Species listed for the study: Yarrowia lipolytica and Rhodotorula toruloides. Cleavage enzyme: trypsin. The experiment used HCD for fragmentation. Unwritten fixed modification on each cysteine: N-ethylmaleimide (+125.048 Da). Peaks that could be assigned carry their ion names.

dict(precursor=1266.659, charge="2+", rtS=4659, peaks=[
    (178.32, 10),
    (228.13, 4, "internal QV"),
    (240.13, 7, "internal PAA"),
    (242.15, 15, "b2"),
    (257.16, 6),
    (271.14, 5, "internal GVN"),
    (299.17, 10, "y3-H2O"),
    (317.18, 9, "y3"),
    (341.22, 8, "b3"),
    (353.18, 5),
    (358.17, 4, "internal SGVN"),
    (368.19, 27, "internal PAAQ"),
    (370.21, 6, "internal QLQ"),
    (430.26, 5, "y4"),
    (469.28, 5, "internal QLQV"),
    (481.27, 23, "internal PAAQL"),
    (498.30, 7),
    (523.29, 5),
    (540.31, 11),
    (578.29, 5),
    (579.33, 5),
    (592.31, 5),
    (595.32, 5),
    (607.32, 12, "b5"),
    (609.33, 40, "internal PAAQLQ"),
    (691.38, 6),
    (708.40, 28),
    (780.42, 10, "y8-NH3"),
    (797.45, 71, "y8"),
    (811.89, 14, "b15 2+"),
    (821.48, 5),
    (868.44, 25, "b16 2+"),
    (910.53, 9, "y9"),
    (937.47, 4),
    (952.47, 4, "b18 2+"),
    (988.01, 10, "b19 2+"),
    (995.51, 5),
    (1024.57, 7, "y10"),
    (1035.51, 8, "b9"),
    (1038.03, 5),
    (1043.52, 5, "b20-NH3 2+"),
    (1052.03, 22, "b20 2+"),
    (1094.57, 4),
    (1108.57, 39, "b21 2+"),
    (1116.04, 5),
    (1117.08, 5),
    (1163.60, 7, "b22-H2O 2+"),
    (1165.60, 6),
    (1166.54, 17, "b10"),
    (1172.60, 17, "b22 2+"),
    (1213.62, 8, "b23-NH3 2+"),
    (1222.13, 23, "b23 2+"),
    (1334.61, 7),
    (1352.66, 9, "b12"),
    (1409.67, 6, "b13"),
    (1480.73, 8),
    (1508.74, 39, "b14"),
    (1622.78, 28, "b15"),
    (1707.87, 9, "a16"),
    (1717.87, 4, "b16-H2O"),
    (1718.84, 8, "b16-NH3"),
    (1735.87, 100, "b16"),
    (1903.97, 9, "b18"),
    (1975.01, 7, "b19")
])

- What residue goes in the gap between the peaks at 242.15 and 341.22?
  The two peaks differ by 99.07; this matches valine (V), residue mass 99.07.

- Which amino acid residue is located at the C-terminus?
  Alanine, A.

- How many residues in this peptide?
  24 residues.

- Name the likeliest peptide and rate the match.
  {"LQVEHPTTEMVSGVNLPAAQLQVA": "very high"}

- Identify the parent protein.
  Acetyl-CoA carboxylase (Rt10032_c06g2756, A0A511KED7, Rhodotorula toruloides), residues 666 to 689 (other genes whose proteins hold it: 3).

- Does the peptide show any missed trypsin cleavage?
  There are none.